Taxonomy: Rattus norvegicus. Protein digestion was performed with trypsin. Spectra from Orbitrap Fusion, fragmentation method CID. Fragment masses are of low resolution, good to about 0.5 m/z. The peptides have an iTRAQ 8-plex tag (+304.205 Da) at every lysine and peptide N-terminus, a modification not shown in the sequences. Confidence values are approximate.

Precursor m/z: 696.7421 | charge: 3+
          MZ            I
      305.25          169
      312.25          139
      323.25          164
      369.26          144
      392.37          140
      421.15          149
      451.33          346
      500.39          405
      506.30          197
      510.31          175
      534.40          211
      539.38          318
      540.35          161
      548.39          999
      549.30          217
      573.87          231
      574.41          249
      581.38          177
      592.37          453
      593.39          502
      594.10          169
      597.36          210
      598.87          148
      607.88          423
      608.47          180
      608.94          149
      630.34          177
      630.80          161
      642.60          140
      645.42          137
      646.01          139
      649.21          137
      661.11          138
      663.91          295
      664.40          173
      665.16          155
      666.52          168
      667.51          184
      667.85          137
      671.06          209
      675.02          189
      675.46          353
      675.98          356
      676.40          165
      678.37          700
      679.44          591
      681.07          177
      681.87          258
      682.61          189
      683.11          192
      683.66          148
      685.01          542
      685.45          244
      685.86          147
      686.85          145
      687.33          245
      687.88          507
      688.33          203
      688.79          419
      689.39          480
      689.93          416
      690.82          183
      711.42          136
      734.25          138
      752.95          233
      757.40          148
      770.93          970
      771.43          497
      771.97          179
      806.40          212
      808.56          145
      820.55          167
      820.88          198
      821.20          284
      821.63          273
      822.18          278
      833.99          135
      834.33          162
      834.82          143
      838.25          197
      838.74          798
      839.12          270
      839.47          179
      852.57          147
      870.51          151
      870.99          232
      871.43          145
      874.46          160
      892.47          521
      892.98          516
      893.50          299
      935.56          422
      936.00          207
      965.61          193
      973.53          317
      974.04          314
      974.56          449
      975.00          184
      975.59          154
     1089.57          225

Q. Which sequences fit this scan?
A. KYVSQYYPK
Match probability: 0.95

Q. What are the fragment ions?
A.
y1: 451.33
b3 2+: 500.39
y2: 548.39
y2 isotope: 549.30
b5 2+: 607.88
b6 2+: 689.39
y3: 711.42
b7 2+: 770.93
y4: 874.46
y6: 1089.57